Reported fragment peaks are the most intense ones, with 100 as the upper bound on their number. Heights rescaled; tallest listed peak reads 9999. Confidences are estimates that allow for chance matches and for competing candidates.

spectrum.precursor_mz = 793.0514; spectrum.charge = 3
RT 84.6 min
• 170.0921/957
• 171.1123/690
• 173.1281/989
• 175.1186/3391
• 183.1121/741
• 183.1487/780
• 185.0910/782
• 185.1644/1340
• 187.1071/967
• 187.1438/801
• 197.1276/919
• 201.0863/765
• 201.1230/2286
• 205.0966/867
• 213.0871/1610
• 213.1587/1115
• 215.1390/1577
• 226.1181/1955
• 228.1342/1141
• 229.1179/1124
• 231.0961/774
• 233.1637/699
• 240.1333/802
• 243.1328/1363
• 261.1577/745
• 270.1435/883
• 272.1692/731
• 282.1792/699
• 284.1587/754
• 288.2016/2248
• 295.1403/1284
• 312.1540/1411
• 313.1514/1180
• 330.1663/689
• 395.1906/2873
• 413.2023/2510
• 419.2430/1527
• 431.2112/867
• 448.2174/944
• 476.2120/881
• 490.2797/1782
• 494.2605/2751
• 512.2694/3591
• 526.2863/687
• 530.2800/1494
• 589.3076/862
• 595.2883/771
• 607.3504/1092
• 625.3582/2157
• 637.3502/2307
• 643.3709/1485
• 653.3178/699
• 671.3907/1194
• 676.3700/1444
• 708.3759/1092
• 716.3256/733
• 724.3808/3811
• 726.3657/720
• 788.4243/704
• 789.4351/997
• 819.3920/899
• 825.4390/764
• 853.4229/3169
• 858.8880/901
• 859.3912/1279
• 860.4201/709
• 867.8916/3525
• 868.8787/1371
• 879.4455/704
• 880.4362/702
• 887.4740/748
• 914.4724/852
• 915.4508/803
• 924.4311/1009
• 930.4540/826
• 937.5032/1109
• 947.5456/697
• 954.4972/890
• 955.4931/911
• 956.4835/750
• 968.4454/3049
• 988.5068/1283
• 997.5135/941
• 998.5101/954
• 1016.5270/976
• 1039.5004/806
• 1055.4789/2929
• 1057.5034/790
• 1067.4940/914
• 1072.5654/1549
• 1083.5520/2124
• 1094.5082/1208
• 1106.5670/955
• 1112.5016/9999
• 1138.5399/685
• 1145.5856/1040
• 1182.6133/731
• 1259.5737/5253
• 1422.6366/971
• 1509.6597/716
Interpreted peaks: 173.1281 [internal-TV-CO]; 175.1186 [y1]; 183.1121 [internal-TV-H2O]; 185.1644 [internal-VL-CO]; 201.1230 [internal-TV]; 205.0966 [internal-FG]; 213.0871 [b2-H2O]; 213.1587 [internal-VL]; 226.1181 [internal-PGA]; 231.0961 [b2]; 288.2016 [y2]; 312.1540 [b3-H2O]; 313.1514 [internal-PGAS]; 330.1663 [b3]; 413.2023 [b4-H2O]; 419.2430 [y3]; 431.2112 [b4]; 476.2120 [y8-NH3++]; 490.2797 [y4]; 512.2694 [b5-H2O]; 530.2800 [b5]; 625.3582 [b6-H2O]; 637.3502 [y5]; 643.3709 [b6]; 724.3808 [y6]; 853.4229 [y7]; 858.8880 [y16-H2O++]; 859.3912 [y16-NH3++]; 867.8916 [y16++]; 924.4311 [y17++]; 937.5032 [b10-H2O]; 955.4931 [b10]; 968.4454 [y8]; 1055.4789 [y9]; 1094.5082 [y10-H2O]; 1112.5016 [y10]; 1259.5737 [y11]; 1422.6366 [y12]; 1509.6597 [y13]
Possible identities:
1) ETVTVLPGASYFGSDESFAMIR (prob. 0.99)
Modified residues: none | Precursor error: +0.7 ppm | Backbone bonds with an ion: 18 of 21 | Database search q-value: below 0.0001 | Protein: Succinyl-CoA:3-ketoacid-coenzyme A transferase (A0A7M7LMG6) | Residues: 385-406 | Measured neutral mass: 2376.132 Da

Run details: Species sampled: Nasonia vitripennis. Protease used: trypsin. Acquisition instrument: Q Exactive HF.